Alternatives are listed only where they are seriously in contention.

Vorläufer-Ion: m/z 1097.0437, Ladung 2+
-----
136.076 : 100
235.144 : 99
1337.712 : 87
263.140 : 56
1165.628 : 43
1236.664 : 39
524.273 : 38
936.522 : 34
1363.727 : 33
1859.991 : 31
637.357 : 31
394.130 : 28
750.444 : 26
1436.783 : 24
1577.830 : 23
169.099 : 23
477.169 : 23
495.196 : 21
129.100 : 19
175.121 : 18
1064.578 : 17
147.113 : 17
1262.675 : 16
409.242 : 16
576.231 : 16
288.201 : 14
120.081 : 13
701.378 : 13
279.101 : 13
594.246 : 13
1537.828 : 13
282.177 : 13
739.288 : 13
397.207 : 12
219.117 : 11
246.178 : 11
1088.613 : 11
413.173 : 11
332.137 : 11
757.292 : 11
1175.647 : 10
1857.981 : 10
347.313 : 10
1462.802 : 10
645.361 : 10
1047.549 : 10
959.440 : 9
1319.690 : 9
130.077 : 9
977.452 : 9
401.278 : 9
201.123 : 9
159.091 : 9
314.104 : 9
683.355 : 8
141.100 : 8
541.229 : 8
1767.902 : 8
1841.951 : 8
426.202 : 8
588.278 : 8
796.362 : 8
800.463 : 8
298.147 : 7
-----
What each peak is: 147.113 is y1 +K | 246.178 is y2 +V | 409.242 is y3 +Y | 524.273 is y4 +D | 637.357 is y5 +I | 750.444 is y6 +L | 936.522 is y7 +W | 1064.578 is y8 +Q | 1165.628 is y9 +T | 1236.664 is y10 +A | 1337.712 is y11 +T | 1436.783 is y12 +V | 1537.828 is y13 +T | 1767.902 is y15 +N(deam)D | 263.140 is b2 +YV | 426.202 is b3 +Y | 541.229 is b4 +N(deam) | 1047.549 is y8-NH3 | 1319.690 is y11-H2O | 739.288 is b6-H2O | 235.144 is a2 | 201.123 is internal-TV | 136.076 is Y immonium | 159.091 is W immonium
Possible sequences: {"YVYN(deam)DTVTATQWLIDYVK": "99%"}
Modified residues: deamidation on N4 | Chemical formula: C103H149N21O32 | Bond coverage: 16 of 17 | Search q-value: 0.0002 | Measured neutral mass: 2192.073 Da | Residues whose order the peaks leave open: Y1-V2

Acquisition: The digesting enzyme was trypsin.